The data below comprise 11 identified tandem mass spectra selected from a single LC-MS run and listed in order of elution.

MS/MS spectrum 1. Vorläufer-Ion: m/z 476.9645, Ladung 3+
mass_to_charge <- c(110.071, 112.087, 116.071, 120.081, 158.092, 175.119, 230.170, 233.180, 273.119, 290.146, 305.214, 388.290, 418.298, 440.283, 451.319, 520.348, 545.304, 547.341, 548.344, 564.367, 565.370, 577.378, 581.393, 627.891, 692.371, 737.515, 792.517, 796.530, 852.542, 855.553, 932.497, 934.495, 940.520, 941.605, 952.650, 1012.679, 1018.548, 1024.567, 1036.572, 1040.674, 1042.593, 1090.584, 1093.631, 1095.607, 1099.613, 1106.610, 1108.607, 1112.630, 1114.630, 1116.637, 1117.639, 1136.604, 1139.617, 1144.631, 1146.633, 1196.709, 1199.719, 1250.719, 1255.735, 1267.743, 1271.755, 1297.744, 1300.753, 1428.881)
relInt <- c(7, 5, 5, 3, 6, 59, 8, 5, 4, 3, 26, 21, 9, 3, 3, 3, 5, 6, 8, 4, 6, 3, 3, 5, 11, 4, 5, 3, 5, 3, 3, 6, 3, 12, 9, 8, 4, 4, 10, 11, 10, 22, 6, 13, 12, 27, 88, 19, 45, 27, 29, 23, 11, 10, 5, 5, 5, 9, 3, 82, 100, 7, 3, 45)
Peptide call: (tmtpro)-K(tmtpro)FGVVDR (0.90)
Identified fragments: 112.087 is immonium R-NH3; 120.081 is immonium F; 158.092 is y1-NH3; 175.119 is y1; 273.119 is y2-NH3; 290.146 is y2; 305.214 is tag ion; 545.304 is y5; 627.891 is b6++; 692.371 is y6; 737.515 is b1; 941.605 is b3; 1012.679 is a4; 1040.674 is b4; 1428.881 is precursor

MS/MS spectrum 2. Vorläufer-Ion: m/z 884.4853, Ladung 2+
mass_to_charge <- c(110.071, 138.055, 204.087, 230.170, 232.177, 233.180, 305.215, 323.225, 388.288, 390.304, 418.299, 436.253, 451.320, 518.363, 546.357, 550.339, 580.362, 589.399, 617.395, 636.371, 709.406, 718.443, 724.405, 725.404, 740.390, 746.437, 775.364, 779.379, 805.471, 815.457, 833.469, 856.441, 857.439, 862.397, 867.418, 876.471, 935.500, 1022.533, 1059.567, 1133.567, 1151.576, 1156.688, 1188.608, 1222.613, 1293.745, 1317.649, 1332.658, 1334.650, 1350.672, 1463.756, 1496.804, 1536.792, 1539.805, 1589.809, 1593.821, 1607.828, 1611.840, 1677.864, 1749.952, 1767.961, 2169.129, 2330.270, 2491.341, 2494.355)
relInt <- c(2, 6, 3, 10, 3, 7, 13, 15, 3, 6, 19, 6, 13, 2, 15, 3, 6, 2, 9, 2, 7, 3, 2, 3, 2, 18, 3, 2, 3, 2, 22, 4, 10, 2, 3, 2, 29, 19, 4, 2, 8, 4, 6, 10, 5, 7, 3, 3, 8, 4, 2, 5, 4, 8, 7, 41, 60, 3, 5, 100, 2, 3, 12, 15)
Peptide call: (tmtpro)-LQAESPEEEK(tmtpro) (0.99)
Identified fragments: 305.215 is tag ion; 390.304 is a1; 418.299 is b1; 451.320 is y1; 518.363 is a2; 546.357 is b2; 580.362 is y2; 589.399 is a3; 617.395 is b3; 709.406 is y3; 718.443 is a4; 746.437 is b4; 805.471 is a5; 815.457 is b5-H2O; 833.469 is b5; 935.500 is y5; 1022.533 is y6; 1059.567 is b7; 1133.567 is y7-H2O; 1151.576 is y7; 1188.608 is b8; 1222.613 is y8; 1317.649 is b9; 1332.658 is y9-H2O; 1350.672 is y9; 1767.961 is precursor

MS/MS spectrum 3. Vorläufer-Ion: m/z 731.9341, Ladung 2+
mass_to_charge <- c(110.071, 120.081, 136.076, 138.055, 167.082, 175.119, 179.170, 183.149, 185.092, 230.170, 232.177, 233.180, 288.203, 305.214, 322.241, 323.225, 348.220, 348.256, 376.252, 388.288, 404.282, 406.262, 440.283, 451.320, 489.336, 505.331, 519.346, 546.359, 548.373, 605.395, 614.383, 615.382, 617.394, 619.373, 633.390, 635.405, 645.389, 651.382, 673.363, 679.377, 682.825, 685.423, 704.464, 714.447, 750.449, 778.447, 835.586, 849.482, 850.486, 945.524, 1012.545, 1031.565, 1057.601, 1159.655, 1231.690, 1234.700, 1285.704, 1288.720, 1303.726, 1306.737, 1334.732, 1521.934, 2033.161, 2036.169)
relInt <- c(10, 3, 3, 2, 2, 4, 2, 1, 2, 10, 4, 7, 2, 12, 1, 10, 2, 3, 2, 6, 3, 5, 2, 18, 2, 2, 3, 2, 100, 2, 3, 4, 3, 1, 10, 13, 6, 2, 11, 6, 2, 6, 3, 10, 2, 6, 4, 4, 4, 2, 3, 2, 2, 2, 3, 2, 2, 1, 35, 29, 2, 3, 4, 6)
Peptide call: (tmtpro)-TLC(cam)VAYK(tmtpro) (0.90)
Identified fragments: 136.076 is immonium Y; 305.214 is tag ion; 406.262 is b1; 451.320 is y1; 519.346 is b2; 614.383 is y2; 651.382 is a3; 679.377 is b3; 685.423 is y3; 750.449 is a4; 778.447 is b4; 849.482 is b5; 1012.545 is b6; 1057.601 is y6

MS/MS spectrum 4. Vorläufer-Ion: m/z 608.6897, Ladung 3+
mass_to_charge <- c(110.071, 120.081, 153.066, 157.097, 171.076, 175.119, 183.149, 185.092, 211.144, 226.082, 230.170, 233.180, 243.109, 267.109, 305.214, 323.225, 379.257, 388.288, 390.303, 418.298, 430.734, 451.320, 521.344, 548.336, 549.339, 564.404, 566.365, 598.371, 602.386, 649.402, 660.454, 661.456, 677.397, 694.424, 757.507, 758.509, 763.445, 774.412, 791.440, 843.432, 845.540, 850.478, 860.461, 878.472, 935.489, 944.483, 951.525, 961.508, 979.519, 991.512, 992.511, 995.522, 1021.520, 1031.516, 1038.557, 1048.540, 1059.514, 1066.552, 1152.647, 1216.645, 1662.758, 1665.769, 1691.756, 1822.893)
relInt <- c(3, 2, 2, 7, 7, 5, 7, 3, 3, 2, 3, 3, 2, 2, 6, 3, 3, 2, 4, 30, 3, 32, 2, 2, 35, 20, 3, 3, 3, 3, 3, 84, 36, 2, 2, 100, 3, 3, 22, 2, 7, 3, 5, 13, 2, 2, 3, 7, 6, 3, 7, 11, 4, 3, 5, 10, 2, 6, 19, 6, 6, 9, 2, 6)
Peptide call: (tmtpro)-LMQNSTSPPLK(tmtpro) (0.99)
Identified fragments: 157.097 is internal-SP-CO; 183.149 is internal-PL-CO; 185.092 is internal-SP; 211.144 is internal-PL; 243.109 is internal-QN; 305.214 is tag ion; 390.303 is a1; 418.298 is b1; 451.320 is y1; 521.344 is a2; 549.339 is b2; 564.404 is y2; 649.402 is a3; 661.456 is y3; 677.397 is b3; 758.509 is y4; 763.445 is a4; 774.412 is b4-NH3; 791.440 is b4; 845.540 is y5; 850.478 is a5; 860.461 is b5-H2O; 878.472 is b5; 951.525 is a6; 961.508 is b6-H2O; 979.519 is b6; 1038.557 is a7; 1048.540 is b7-H2O; 1066.552 is b7

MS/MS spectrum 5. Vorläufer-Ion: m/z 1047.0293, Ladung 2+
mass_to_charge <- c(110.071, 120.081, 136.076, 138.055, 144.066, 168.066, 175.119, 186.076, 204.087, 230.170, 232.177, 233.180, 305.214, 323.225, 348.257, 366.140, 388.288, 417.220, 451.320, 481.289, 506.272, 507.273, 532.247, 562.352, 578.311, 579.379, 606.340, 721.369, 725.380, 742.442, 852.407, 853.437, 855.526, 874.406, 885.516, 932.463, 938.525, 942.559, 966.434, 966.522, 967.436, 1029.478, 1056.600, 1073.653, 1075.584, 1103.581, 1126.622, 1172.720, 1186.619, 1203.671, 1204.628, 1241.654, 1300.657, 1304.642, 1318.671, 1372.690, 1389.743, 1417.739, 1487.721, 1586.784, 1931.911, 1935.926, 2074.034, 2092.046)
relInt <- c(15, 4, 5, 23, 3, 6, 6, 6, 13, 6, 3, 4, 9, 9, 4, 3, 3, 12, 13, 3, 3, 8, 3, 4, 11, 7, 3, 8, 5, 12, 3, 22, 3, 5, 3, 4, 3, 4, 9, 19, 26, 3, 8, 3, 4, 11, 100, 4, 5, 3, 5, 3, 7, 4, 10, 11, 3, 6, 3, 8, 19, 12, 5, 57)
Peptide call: (tmtpro)-SDVDMDPGSATAVLGPTR (0.90)
Identified fragments: 175.119 is y1; 305.214 is tag ion; 507.273 is b2; 606.340 is b3; 721.369 is b4; 852.407 is b5; 885.516 is y9; 967.436 is b6; 1126.622 is y12; 1241.654 is y13; 1372.690 is y14; 1487.721 is y15; 1586.784 is y16

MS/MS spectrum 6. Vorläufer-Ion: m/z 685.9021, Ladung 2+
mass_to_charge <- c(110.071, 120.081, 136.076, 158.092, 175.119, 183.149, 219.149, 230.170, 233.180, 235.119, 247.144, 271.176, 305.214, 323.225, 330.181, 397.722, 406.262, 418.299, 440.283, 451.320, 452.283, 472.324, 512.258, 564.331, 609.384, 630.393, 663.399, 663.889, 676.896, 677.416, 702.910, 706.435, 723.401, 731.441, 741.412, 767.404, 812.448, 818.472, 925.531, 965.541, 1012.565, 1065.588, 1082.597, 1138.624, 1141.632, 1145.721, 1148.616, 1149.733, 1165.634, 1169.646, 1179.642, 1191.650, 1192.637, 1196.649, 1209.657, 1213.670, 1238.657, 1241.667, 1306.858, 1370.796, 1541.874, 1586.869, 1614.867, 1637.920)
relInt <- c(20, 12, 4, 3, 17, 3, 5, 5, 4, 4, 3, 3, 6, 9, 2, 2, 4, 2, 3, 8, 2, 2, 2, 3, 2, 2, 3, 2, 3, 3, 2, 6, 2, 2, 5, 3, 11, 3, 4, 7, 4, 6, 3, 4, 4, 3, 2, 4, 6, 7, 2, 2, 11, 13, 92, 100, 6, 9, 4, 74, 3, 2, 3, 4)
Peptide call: (tmtpro)-TFSTALSALR (0.99)
Identified fragments: 120.081 is immonium F; 158.092 is y1-NH3; 175.119 is y1; 271.176 is y2-NH3; 305.214 is tag ion; 406.262 is b1; 630.393 is y6; 676.896 is precursor-H2O++; 723.401 is b4-H2O; 731.441 is y7; 741.412 is b4; 812.448 is b5; 818.472 is y8; 925.531 is b6; 965.541 is y9; 1012.565 is b7; 1065.588 is b8-H2O; 1370.796 is precursor

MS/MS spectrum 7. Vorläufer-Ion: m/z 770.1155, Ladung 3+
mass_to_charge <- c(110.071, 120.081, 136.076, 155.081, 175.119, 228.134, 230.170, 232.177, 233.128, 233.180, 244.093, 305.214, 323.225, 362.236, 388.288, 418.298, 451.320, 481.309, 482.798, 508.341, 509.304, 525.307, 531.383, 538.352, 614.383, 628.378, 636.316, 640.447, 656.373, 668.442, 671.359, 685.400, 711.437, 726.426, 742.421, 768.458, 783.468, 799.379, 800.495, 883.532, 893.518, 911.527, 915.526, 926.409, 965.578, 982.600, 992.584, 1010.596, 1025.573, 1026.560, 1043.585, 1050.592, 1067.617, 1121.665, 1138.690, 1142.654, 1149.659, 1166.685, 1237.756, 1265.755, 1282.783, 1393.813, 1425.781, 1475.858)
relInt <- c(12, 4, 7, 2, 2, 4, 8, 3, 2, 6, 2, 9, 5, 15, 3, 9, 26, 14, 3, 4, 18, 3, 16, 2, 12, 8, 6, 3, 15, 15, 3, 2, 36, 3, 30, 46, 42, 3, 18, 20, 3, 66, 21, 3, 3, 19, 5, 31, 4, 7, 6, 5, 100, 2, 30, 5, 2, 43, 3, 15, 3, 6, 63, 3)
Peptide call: (tmtpro)-LLHDQVGVVQFGPYK(tmtpro) (0.99)
Identified fragments: 110.071 is immonium H; 120.081 is immonium F; 136.076 is immonium Y; 155.081 is internal-GP; 228.134 is internal-QV; 244.093 is internal-DQ; 305.214 is tag ion; 418.298 is b1; 451.320 is y1; 525.307 is b7-H2O++; 531.383 is b2; 614.383 is y2; 640.447 is a3; 668.442 is b3; 711.437 is y3; 768.458 is y4; 783.468 is b4; 883.532 is a5; 893.518 is b5-H2O; 911.527 is b5; 915.526 is y5; 982.600 is a6; 992.584 is b6-H2O; 1010.596 is b6; 1026.560 is y6-NH3; 1043.585 is y6; 1050.592 is b7-NH3; 1067.617 is b7; 1138.690 is a8; 1142.654 is y7; 1149.659 is b8-NH3; 1166.685 is b8; 1237.756 is a9; 1265.755 is b9; 1393.813 is b10

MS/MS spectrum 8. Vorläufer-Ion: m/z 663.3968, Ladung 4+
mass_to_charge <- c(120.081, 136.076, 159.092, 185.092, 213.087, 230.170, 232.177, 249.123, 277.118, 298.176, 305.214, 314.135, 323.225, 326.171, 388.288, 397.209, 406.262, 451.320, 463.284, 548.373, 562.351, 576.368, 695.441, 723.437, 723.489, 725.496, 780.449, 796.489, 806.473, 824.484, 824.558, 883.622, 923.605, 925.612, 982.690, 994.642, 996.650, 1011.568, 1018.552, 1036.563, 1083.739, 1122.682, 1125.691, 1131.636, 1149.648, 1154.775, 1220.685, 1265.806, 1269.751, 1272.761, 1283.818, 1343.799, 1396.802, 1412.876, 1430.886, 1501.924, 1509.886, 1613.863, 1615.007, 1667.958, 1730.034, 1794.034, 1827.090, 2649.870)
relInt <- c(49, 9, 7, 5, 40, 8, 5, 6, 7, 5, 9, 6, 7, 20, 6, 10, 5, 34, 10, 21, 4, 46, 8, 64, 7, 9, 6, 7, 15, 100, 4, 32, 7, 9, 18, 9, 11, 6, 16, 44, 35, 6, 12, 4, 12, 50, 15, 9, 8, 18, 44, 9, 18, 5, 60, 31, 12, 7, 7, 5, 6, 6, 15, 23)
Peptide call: (tmtpro)-TGLFTPDLAFEATVK(tmtpro)K(tmtpro) (0.99)
Identified fragments: 120.081 is immonium F; 185.092 is internal-PD-CO; 213.087 is internal-PD; 249.123 is internal-FT; 277.118 is internal-FE; 305.214 is tag ion; 314.135 is internal-TPD; 326.171 is internal-PDL; 397.209 is internal-PDLA; 406.262 is b1; 451.320 is y1; 463.284 is b2; 548.373 is a3; 576.368 is b3; 695.441 is a4; 723.437 is b4; 796.489 is a5; 806.473 is b5-H2O; 824.484 is b5; 883.622 is y2; 982.690 is y3; 1018.552 is b7-H2O; 1036.563 is b7; 1083.739 is y4; 1131.636 is b8-H2O; 1149.648 is b8; 1154.775 is y5; 1220.685 is b9; 1265.806 is y6-H2O; 1283.818 is y6; 1412.876 is y7-H2O; 1430.886 is y7; 1501.924 is y8; 1615.007 is y9; 1730.034 is y10; 1827.090 is y11

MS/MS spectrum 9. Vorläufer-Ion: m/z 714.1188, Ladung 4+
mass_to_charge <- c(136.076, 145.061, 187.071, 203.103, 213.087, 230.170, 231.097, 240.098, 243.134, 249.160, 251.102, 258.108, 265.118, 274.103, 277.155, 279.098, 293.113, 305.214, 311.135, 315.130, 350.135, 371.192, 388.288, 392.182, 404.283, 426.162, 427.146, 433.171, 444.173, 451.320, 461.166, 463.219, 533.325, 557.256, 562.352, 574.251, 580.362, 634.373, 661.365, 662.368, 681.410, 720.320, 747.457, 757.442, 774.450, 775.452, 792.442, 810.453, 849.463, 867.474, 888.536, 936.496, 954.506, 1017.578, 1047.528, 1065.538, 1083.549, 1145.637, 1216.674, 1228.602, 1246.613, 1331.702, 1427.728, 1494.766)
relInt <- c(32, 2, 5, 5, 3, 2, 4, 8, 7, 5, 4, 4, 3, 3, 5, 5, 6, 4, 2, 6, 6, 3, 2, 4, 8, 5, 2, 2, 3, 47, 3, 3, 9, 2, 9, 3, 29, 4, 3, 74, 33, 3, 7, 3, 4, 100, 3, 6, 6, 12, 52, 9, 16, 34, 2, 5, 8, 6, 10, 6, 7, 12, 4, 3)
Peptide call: (tmtpro)-VEEILEQADYLYESGETEK(tmtpro) (0.99)
Identified fragments: 136.076 is immonium Y; 145.061 is internal-SG; 187.071 is internal-AD; 203.103 is internal-ET-CO; 213.087 is internal-ET-H2O; 231.097 is internal-ET; 240.098 is internal-EQ-H2O; 243.134 is internal-EI; 249.160 is internal-YL-CO; 251.102 is internal-DY-CO; 258.108 is internal-EQ; 265.118 is internal-YE-CO; 274.103 is internal-ESG; 277.155 is internal-YL; 279.098 is internal-DY; 293.113 is internal-YE; 305.214 is tag ion; 315.130 is internal-QAD; 350.135 is internal-ADY; 371.192 is internal-LEQ; 392.182 is internal-DYL; 404.283 is b1; 444.173 is internal-EQAD; 451.320 is y1; 463.219 is internal-ADYL; 533.325 is b2; 562.352 is y2-H2O; 580.362 is y2; 634.373 is a3; 662.368 is b3; 681.410 is y3; 747.457 is a4; 757.442 is b4-H2O; 775.452 is b4; 792.442 is y4-H2O; 810.453 is y4; 849.463 is y5-H2O; 867.474 is y5; 888.536 is b5; 936.496 is y6-H2O; 954.506 is y6; 1017.578 is b6; 1065.538 is y7-H2O; 1083.549 is y7; 1145.637 is b7; 1216.674 is b8; 1228.602 is y8-H2O; 1246.613 is y8; 1331.702 is b9; 1494.766 is b10

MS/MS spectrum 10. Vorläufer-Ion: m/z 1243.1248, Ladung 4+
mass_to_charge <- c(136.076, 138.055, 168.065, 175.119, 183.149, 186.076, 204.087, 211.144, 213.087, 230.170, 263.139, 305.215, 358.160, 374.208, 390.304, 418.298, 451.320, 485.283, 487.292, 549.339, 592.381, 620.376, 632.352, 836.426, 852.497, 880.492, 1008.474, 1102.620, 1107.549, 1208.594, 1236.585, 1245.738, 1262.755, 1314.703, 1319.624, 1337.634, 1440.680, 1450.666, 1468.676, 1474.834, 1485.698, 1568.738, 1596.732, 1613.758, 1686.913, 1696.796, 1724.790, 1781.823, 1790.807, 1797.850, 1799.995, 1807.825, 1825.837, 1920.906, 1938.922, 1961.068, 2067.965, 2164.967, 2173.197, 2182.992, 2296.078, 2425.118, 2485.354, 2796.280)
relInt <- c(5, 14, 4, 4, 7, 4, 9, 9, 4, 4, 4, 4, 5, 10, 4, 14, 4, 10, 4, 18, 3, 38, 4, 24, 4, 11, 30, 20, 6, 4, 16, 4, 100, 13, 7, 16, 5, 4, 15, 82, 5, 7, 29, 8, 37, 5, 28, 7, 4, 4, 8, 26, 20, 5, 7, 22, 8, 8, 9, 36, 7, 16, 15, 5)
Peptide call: (tmtpro)-REMDGDVETMQQTIEDLEVASDPLYLPDPDPTK(tmtpro)FPVNR (0.99)
Identified fragments: 136.076 is immonium Y; 175.119 is y1; 183.149 is internal-PL-CO; 211.144 is internal-PL; 213.087 is internal-DP; 305.215 is tag ion; 358.160 is internal-IED; 374.208 is internal-PLY; 485.283 is y4; 487.292 is internal-PLYL; 632.352 is y5; 836.426 is b4; 1008.474 is b6; 1107.549 is b7; 1208.594 is a8; 1236.585 is b8; 1245.738 is y8-NH3; 1262.755 is y8; 1319.624 is b9-H2O; 1337.634 is b9; 1440.680 is a10; 1450.666 is b10-H2O; 1468.676 is b10; 1474.834 is y10; 1568.738 is a11; 1596.732 is b11; 1686.913 is y12; 1696.796 is a12; 1724.790 is b12; 1797.850 is a13; 1799.995 is y13; 1807.825 is b13-H2O; 1825.837 is b13; 1920.906 is b14-H2O; 1938.922 is b14; 2067.965 is b15; 2164.967 is b16-H2O; 2173.197 is y16; 2182.992 is b16; 2296.078 is b17; 2425.118 is b18

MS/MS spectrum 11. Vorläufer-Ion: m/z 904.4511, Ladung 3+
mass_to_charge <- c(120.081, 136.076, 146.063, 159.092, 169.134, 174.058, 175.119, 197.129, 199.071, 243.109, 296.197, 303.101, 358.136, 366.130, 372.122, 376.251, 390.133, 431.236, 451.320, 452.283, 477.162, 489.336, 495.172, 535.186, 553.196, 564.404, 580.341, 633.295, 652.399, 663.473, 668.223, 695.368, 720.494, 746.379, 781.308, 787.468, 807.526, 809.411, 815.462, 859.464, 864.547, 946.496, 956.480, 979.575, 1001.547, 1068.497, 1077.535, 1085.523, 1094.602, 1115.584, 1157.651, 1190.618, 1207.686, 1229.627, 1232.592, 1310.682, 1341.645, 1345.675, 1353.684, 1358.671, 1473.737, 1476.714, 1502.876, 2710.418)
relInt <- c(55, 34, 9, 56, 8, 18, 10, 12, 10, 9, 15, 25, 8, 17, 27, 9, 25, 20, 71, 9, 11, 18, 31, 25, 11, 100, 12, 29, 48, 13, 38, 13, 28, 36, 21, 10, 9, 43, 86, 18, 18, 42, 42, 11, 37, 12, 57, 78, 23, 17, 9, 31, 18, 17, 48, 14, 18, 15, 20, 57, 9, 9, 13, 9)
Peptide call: (tmtpro)-ALYYWNNEYIMSLISDNAAR (0.99)
Identified fragments: 136.076 is immonium Y; 159.092 is immonium W; 175.119 is y1; 358.136 is internal-NNE; 376.251 is b1; 431.236 is y4; 489.336 is b2; 633.295 is y6; 652.399 is b3; 746.379 is y7; 787.468 is a4; 815.462 is b4; 859.464 is y8; 946.496 is y9; 1001.547 is b5; 1077.535 is y10; 1115.584 is b6; 1190.618 is y11; 1229.627 is b7; 1341.645 is b8-NH3; 1353.684 is y12; 1358.671 is b8

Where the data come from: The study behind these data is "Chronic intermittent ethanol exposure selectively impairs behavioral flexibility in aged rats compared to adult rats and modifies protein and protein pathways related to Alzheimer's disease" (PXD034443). The biological source of the sample is Rattus norvegicus. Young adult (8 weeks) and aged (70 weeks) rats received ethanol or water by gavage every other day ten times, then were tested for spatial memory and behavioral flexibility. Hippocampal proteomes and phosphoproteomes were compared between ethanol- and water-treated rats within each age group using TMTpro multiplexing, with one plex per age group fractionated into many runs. The sample: material: hippocampus; time: aged (70 weeks old at start); tmt mix: ethanol gavage and water gavage rats; fraction: 15. Enzyme: trypsin. Which instrument? Q Exactive HF.